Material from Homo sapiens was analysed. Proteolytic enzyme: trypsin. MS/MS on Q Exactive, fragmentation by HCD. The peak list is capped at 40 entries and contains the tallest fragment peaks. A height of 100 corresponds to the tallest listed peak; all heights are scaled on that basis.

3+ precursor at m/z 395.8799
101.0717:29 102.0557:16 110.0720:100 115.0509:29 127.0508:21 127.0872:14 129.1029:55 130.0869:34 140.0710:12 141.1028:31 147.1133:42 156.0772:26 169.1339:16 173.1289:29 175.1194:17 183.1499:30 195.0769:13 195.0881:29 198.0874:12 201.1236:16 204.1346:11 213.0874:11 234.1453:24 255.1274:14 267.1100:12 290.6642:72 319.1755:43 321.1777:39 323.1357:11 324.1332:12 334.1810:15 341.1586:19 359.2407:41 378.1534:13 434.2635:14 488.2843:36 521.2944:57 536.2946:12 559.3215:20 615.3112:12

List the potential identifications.
  HGEK[GG]VSLSSK (0.99)

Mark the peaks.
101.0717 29 ?
102.0557 16 immonium E
110.0720 100 immonium H
115.0509 29 ?
127.0508 21 ?
127.0872 14 ?
129.1029 55 y1-H2O
130.0869 34 y1-NH3
140.0710 12 ?
141.1028 31 ?
147.1133 42 y1
156.0772 26 ?
169.1339 16 ?
173.1289 29 ?
175.1194 17 ?
183.1499 30 ?
195.0769 13 ?
195.0881 29 b2
198.0874 12 ?
201.1236 16 ?
204.1346 11 ?
213.0874 11 ?
234.1453 24 y2
255.1274 14 ?
267.1100 12 ?
290.6642 72 ?
319.1755 43 ?
321.1777 39 y3
323.1357 11 ?
324.1332 12 b3
334.1810 15 ?
341.1586 19 ?
359.2407 41 ?
378.1534 13 ?
434.2635 14 y4
488.2843 36 ?
521.2944 57 y5
536.2946 12 ?
559.3215 20 ?
615.3112 12 ?